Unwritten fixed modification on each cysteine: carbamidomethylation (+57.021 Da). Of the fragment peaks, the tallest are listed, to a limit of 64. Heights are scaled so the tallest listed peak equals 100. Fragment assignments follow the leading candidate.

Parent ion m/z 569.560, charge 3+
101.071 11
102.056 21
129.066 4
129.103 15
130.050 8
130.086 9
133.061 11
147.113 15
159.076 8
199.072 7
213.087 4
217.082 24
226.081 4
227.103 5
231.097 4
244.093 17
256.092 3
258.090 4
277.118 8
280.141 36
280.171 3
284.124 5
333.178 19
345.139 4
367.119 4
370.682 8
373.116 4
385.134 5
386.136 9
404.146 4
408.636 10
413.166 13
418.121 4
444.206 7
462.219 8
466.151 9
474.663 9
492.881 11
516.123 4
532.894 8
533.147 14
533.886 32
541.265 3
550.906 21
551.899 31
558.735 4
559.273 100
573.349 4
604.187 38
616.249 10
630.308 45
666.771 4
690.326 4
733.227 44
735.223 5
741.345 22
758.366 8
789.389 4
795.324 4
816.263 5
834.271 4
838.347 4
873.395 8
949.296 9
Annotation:
m/z 147.113: y1 +K
m/z 333.178: y3 +GE
m/z 462.219: y4 +E
m/z 559.273: y5 +P
m/z 280.141: y5++
m/z 630.308: y6 +A
m/z 758.366: y7 +Q
m/z 873.395: y8 +D
m/z 258.090: b2 +CP
m/z 418.121: b3 +C
m/z 533.147: b4 +D
m/z 604.187: b5 +A
m/z 733.227: b6 +E
m/z 834.271: b7 +T
m/z 949.296: b8 +D
m/z 129.103: y1-H2O
m/z 130.086: y1-NH3
m/z 444.206: y4-H2O
m/z 541.265: y5-H2O
m/z 741.345: y7-NH3
m/z 370.682: y7-H2O++
m/z 816.263: b7-H2O
m/z 199.072: int TD-H2O
m/z 213.087: int ET-H2O
m/z 217.082: int TD
m/z 227.103: int PE
m/z 231.097: int ET
m/z 244.093: int DQ
m/z 284.124: int PEG
m/z 345.139: int TDQ
m/z 373.116: int PCD
m/z 413.166: int PEGE
m/z 101.071: imm. Q
m/z 102.056: imm. E
Match: CPCDAETDQAPEGEK
Est. probability: 99%
Mods: only the fixed ones | Monoisotopic mass: 1705.6560 Da | Explained intensity: 69% | Backbone bonds with an ion: 12 of 14 | Organism: Homo sapiens

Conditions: Organism of origin: Homo sapiens. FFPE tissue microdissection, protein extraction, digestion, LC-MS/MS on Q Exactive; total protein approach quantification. Protease used: trypsin. Fragmentation used: HCD.